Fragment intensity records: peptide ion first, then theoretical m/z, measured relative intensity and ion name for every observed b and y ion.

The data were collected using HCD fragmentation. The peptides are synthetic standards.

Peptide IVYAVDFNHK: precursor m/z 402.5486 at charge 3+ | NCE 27
147.113 4 y1
213.160 31 b2
273.145 5 y4^2
284.172 18 y2
330.659 3 y5^2
376.223 6 b3
380.193 20 y6^2
398.215 13 y3
415.711 32 y7^2
447.260 4 b4
497.243 60 y8^2
545.283 27 y4
546.777 13 y9^2
660.310 78 y5
759.378 100 y6
830.416 88 y7
993.479 12 y8

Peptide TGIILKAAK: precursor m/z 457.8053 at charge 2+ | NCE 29
147.113 12 y1
159.076 17 b2
218.150 5 y2
272.160 41 b3
289.187 13 y3
322.229 7 y6^2
378.771 35 y7^2
385.245 9 b4
407.281 25 y8^2
417.282 18 y4
498.329 4 b5
530.366 56 y5
626.424 3 b6
643.450 100 y6
697.461 3 b7
756.534 16 y7
768.498 7 b8
813.556 14 y8

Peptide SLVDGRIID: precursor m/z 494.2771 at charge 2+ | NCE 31
134.045 3 y1
201.123 44 b2
247.129 3 y2
300.192 2 b3
573.336 49 y5
628.341 6 b6
688.362 79 y6
741.425 7 b7
787.431 100 y7